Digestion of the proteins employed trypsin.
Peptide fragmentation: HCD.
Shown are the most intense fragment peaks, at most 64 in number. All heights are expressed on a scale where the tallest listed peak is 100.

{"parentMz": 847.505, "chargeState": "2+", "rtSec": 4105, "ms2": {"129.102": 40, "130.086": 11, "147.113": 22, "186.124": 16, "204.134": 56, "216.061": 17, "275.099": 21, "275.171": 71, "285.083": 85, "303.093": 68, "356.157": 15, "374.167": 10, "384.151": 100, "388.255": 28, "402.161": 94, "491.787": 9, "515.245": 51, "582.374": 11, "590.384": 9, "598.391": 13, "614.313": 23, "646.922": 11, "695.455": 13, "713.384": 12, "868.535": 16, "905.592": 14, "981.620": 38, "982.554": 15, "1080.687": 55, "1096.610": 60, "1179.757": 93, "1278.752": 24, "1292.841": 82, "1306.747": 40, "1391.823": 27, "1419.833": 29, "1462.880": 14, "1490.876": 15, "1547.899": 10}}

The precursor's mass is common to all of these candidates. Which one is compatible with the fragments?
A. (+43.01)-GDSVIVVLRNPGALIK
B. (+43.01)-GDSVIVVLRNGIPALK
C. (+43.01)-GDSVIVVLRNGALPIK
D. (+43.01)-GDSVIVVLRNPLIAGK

D, peptide (+43.01)-GDSVIVVLRNPLIAGK. b and y ions that find a matching peak: 19 for A, 19 for B, 19 for C and 24 for D.

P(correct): 99%
Peak identities: y1-H2O 129.102; y1-NH3 130.086; y1 147.113; y2-H2O 186.124; y2 204.134; b2 216.061; a3 275.099; y3 275.171; b3-H2O 285.083; b3 303.093; a4 374.167; b4-H2O 384.151; y4 388.255; b4 402.161; b9^2 491.787; b5 515.245; y11^2 590.384; y6 598.391; b6 614.313; y12^2 646.922; b7 713.384; y8 868.535; y9 981.620; y10 1080.687; b10 1096.610; y11 1179.757; a12 1278.752; y12 1292.841; b12 1306.747; b13 1419.833; a14 1462.880; b14 1490.876; b15 1547.899